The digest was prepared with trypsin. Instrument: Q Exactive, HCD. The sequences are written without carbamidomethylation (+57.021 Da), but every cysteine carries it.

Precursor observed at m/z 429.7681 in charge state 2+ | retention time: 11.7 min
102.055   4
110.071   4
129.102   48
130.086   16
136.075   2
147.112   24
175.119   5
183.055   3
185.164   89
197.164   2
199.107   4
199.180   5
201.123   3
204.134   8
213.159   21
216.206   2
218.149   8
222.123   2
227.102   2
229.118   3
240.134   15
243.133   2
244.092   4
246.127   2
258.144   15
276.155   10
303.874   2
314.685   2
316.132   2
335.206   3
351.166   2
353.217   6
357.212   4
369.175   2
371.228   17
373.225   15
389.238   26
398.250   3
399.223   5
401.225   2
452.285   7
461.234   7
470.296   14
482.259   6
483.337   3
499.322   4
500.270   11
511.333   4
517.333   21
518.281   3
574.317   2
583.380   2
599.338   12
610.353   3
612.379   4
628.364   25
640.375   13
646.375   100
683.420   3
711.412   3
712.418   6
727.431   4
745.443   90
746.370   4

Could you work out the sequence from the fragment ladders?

The precursor at m/z 429.7681, charge 2+, has a neutral mass of 857.522 Da.

The y ladder begins at 19.018 (water plus a proton) and is read from the C-terminus:
y1 147.112: +128.094 = K
y2 276.155: +129.043 = E
y3 389.238: +113.083 = L/I
y4 517.333: +128.095 = K
y5 646.375: +129.042 = E
y6 745.443: +99.068 = V
Remainder from the last y ion to MH+: 113.09 = L/I

b ladder (N-terminus first), start = proton (1.007):
b2 213.159: +212.152 = maybe L/I + V; order not shown
b4 470.296: +257.137 = maybe E + K, or R + T; order not shown
b5 583.380: +113.084 = L/I
b6 712.418: +129.038 = E
How far from the last b ion to MH+ minus water? 128.10 = K

The matching sequence is IVEKLEK, which has a calculated mass of 857.522 Da. These steps cannot tell L from I.

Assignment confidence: high, 85%
Runners-up: LVEKLEK (very low, 15%)
Peak assignments (top candidate): 147.11 -> y1; 276.16 -> y2; 389.24 -> y3; 517.33 -> y4; 646.38 -> y5; 745.44 -> y6; 373.23 -> y6²⁺; 213.16 -> b2; 470.30 -> b4; 583.38 -> b5; 712.42 -> b6; 129.10 -> y1-H2O; 130.09 -> y1-NH3; 258.14 -> y2-H2O; 371.23 -> y3-H2O; 499.32 -> y4-H2O; 628.36 -> y5-H2O; 314.69 -> y5-H2O²⁺; 727.43 -> y6-H2O; 452.29 -> b4-H2O; 185.16 -> a2; 201.12 -> int VE-CO; 229.12 -> int VE; 243.13 -> int LE; 357.21 -> int VEK; 500.27 -> int EKLE; 102.06 -> imm E